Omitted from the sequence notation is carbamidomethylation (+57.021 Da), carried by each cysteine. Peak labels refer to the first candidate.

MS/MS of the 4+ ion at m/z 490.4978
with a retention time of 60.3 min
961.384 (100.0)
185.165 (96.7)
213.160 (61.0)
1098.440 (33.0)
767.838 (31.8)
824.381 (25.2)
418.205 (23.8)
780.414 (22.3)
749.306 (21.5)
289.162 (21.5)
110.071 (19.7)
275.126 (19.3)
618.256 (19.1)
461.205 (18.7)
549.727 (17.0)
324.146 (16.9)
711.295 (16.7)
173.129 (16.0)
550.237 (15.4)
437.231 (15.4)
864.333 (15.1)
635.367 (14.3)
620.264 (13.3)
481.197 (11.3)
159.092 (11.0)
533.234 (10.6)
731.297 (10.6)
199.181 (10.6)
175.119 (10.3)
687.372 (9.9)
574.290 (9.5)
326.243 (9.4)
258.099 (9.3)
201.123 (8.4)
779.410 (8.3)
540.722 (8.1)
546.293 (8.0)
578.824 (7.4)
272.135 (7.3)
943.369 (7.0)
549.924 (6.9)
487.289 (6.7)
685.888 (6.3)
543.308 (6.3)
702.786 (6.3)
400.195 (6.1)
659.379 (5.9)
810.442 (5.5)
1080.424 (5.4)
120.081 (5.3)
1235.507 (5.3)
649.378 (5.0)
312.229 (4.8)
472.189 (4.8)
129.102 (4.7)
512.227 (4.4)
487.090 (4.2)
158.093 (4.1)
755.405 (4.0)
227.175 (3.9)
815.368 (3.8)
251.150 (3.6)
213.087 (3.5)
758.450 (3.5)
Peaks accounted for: 175.119 y1 +R; 289.162 y2 +N; 418.205 y3 +E; 533.234 y4 +D; 620.264 y5 +S; 749.306 y6 +E; 864.333 y7 +D; 961.384 y8 +P; 481.197 y8++; 1098.440 y9 +H; 549.727 y9++; 1235.507 y10 +H; 618.256 y10++; 711.295 y11++ +W; 767.838 y12++ +L; 512.227 y12+++; 824.381 y13++ +L; 549.924 y13+++; 213.160 b2 +VL; 312.229 b3 +V; 158.093 y1-NH3; 272.135 y2-NH3; 400.195 y3-H2O; 731.297 y6-H2O; 943.369 y8-H2O; 472.189 y8-H2O++; 540.722 y9-H2O++; 702.786 y11-NH3++; 815.368 y13-H2O++; 185.165 a2; 199.181 LL-CO internal; 213.087 PD internal; 227.175 LL internal; 275.126 HH internal; 324.146 WH internal; 326.243 LVL internal; 437.231 LWH internal; 461.205 WHH internal; 574.290 LWHH internal; 110.071 imm(H); 159.092 imm(W)
Ranked matches:
- VLVLLWHHPDESDENR [99%]
Modifications: none | Monoisotopic mass: 1957.9646 Da | Bonds covered: 14 of 15 | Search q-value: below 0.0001 | Source protein: IWS1 transcription factor, putative (TGME49_227560, S8G6A2) | Order not fixed by the main ion series: V1-L2

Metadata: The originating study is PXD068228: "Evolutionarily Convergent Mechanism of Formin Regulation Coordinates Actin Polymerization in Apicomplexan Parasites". Material from Toxoplasma gondii ME49 was analysed. Experimental condition: strain: ME49; extract: in-gel tryptic digest. Digested with trypsin. The peptides were measured on Orbitrap Eclipse.